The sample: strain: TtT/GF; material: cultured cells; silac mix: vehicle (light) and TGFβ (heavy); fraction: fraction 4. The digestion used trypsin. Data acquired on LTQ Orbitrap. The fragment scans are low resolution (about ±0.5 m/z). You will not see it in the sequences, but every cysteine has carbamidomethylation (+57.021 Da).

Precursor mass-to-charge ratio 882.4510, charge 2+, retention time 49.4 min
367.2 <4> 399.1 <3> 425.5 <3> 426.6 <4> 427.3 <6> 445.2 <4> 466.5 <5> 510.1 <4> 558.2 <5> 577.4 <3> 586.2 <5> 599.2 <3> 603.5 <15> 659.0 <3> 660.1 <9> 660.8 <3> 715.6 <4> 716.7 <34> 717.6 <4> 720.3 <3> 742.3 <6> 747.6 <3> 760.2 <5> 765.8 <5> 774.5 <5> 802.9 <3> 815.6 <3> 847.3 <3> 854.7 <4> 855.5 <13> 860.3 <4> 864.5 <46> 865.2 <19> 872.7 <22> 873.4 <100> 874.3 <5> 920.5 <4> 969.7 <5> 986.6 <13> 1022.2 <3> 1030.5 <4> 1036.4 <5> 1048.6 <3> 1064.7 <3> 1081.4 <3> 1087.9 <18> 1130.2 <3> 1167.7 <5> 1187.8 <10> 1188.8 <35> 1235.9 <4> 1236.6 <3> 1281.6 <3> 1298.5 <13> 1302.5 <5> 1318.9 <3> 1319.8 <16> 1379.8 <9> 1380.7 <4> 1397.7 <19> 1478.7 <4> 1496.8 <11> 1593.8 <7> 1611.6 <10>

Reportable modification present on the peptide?
Yes, it bears a heavy SILAC label on K16.

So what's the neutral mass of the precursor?
Taking the proton mass 1.00728 off the m/z and then multiplying by 2 gives 1762.887 Da.

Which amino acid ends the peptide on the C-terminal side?
Lysine, i.e. K.

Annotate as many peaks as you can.
367.2 y3
427.3 b4-18
445.2 b4
466.5 y4
558.2 b5-18
603.5 y5
716.7 y6
717.6 y6+i
815.6 y7
854.7 y8-18
855.5 y8-17
864.5 a8
872.7 y8
873.4 prec-18(2+)
969.7 y9-17
986.6 y9
1030.5 b10-18
1048.6 b10
1087.9 y10
1188.8 y11
1281.6 b12-17
1298.5 b12
1319.8 y12
1379.8 b13-18
1397.7 b13
1478.7 b14-18
1496.8 b14
1593.8 b15-18
1611.6 b15

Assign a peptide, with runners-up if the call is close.
ESDIMTTNGVIHVVDK[+6.0201]
Chance of being right: 99%
Other contenders: none

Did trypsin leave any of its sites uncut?
No missed cleavages.

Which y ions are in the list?
y3, y4, y5, y6, y7, y8, y9, y10, y11 and y12.